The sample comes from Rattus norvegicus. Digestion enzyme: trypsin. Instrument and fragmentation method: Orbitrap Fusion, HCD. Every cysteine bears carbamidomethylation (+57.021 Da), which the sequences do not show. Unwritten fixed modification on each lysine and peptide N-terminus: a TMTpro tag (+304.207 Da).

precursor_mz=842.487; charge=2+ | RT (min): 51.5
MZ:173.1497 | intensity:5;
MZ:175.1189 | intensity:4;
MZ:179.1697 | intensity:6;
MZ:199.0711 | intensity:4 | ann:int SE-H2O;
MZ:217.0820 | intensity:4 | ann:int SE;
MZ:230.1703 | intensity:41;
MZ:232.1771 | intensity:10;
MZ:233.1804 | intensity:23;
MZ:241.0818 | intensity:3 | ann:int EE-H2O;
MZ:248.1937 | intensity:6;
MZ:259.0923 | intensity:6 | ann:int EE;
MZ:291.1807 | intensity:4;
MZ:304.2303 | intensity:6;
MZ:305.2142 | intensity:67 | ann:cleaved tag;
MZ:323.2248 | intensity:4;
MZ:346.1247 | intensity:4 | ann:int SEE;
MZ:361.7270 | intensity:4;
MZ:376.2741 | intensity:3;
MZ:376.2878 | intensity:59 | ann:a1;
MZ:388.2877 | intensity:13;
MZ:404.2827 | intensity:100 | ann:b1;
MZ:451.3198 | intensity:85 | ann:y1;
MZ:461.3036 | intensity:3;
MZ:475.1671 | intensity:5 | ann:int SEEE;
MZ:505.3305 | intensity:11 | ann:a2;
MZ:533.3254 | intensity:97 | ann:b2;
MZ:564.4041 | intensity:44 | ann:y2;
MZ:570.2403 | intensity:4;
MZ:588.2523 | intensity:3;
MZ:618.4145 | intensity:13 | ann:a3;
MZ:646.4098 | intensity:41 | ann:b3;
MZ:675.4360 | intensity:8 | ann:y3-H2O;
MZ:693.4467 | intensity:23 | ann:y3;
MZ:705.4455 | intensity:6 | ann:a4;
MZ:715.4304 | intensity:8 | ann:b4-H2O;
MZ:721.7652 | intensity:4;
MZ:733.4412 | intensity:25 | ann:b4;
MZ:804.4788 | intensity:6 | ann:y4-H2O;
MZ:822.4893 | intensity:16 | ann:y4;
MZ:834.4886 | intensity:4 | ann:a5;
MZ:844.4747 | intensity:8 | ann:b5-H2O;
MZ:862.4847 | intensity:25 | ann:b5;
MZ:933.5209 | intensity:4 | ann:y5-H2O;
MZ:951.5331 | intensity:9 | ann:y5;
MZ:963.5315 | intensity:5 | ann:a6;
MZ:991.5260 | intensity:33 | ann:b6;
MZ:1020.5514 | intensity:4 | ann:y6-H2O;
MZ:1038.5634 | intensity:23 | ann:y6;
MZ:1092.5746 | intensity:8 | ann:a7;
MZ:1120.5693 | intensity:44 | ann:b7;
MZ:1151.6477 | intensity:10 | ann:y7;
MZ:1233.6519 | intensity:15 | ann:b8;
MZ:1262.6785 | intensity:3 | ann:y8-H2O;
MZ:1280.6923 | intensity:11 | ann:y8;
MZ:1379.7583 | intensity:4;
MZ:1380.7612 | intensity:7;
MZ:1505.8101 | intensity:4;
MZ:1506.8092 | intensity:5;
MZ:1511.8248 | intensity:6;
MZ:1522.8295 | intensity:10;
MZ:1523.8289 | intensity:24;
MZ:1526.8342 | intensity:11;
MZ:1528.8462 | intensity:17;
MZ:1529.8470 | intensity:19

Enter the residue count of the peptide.
Its length is 9 residues.

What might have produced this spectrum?
VELSEEELK
Chance of being right: 99%

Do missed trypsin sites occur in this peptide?
Zero.

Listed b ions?
b1, b2, b3, b4, b5, b6, b7 and b8.

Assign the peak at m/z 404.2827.
m/z 404.2827 is assigned as b1, that is, the first residue (V), charge 1+.

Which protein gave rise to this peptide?
X-ray repair cross-complementing protein 6 (G22p1, Q8VIB1), residues 555 to 563 (shared; other genes: 1).